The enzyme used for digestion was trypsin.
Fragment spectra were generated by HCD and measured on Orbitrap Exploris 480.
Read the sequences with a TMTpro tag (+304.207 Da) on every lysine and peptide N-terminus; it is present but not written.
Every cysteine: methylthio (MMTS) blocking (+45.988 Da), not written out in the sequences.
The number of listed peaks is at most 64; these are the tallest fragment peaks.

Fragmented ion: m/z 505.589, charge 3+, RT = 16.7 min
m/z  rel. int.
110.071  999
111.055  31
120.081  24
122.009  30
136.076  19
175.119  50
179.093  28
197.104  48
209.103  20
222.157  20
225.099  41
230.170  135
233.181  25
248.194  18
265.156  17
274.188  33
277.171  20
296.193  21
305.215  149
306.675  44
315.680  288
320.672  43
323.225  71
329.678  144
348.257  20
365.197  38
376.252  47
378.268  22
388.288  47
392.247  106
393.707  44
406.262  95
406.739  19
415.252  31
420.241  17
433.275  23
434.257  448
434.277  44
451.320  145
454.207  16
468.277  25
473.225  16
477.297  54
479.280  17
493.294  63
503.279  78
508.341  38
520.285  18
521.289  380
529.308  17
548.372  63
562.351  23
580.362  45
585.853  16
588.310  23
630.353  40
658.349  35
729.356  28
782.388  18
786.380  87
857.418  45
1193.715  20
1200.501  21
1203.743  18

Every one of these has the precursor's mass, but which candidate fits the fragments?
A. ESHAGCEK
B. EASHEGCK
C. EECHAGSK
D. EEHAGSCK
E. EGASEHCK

A
Match counts for b and y ions: 11 for A, 4 for B, 2 for C, 2 for D and 2 for E.

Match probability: 0.99
Identified fragments: imm. H = 110.071, b1 = 434.257, b2 = 521.289, intact tag = 305.215, y1 = 451.320, b3++ = 329.678, a1 = 406.262, y4 = 786.380, b2-H2O = 503.279, a2 = 493.294, int(SH-CO) = 197.104, y5 = 857.418, y2 = 580.362, b5++ = 393.707, b3-H2O++ = 320.672, int(SH) = 225.099, a3 = 630.353, b4++ = 365.197, b3 = 658.349, y3 = 729.356, y2-H2O = 562.351, int(HA) = 209.103